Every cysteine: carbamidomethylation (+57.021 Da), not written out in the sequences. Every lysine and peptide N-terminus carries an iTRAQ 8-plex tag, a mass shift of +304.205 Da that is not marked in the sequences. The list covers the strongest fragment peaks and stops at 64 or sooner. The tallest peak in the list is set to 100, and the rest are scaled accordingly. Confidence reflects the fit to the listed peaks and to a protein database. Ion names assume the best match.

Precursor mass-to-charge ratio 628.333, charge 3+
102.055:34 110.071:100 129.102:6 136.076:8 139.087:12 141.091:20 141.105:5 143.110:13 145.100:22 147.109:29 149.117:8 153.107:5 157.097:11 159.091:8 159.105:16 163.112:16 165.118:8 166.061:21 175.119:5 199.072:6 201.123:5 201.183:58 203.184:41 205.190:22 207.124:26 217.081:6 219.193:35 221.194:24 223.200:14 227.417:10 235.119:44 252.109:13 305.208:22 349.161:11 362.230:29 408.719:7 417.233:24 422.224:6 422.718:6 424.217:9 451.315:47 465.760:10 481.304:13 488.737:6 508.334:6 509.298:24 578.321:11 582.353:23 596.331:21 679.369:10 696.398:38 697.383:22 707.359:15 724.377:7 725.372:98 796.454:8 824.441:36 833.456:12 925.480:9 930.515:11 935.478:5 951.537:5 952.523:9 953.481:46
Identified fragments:
451.315  y1 +K
582.353  y2 +M
696.398  y3 +N
833.456  y4 +H
417.233  y4++
930.515  y5 +P
465.760  y5++
362.230  b1 +G
509.298  b2 +F
596.331  b3 +S
725.372  b4 +E
824.441  b5 +V
953.481  b6 +E
679.369  y3-NH3
408.719  y4-NH3++
578.321  b3-H2O
707.359  b4-H2O
935.478  b6-H2O
481.304  a2
697.383  a4
199.072  internal-SE-H2O
207.124  internal-PH-CO
217.081  internal-SE
235.119  internal-PH
252.109  internal-HN
349.161  internal-PHN
102.055  E immonium
110.071  H immonium
Hits:
* GFSEVEPHNMK 99%
Modified residues: only the fixed ones | Formula: C69[13C]14H131N21[15N]2O24S | Intensity explained: 59%

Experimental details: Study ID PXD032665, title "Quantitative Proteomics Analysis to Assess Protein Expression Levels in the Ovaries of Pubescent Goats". The origin of the sample is Capra hircus. Proteins were proteolysed with trypsin. Note that the instrument was Q Exactive HF.